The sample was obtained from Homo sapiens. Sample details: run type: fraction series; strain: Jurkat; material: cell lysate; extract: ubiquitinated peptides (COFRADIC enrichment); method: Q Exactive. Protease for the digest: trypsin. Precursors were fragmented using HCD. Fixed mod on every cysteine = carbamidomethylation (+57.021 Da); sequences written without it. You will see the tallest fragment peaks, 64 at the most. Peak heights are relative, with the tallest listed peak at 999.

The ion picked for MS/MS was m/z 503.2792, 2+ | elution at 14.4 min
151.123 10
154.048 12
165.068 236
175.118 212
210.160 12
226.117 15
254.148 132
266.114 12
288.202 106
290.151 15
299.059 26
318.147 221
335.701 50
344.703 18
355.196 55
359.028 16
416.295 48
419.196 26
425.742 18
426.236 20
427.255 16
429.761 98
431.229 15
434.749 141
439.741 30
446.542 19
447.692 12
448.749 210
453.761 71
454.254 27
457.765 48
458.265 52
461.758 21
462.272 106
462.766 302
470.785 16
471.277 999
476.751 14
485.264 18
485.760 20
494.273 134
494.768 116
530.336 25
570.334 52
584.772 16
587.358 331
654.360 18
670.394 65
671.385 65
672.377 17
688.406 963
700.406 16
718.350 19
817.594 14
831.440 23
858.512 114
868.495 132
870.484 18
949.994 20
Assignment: M(ox)K(ac)TGNKIR (tentative) or (ac)-M(ox)KTGNKIR (tentative)
Precursor neutral mass: 1004.544 Da
Fragment annotation for the first candidate:
- y1, 175.118
- y2, 288.202
- y3, 416.295
- y4, 530.336
- y5, 587.358
- y6, 688.406
- y6(2+), 344.703
- y7, 858.512
- y7(2+), 429.761
- b2, 318.147
- b3, 419.196
- b6, 718.350
- b7, 831.440
- y5-NH3, 570.334
- y6-H2O, 670.394
- y6-NH3, 671.385
- y6-H2O(2+), 335.701
- b2-CH4SO, 254.148
- b3-CH4SO, 355.196
- a2, 290.151
- parent-CH4SO(2+), 471.277
- parent-H2O(2+), 494.273
- parent-NH3(2+), 494.768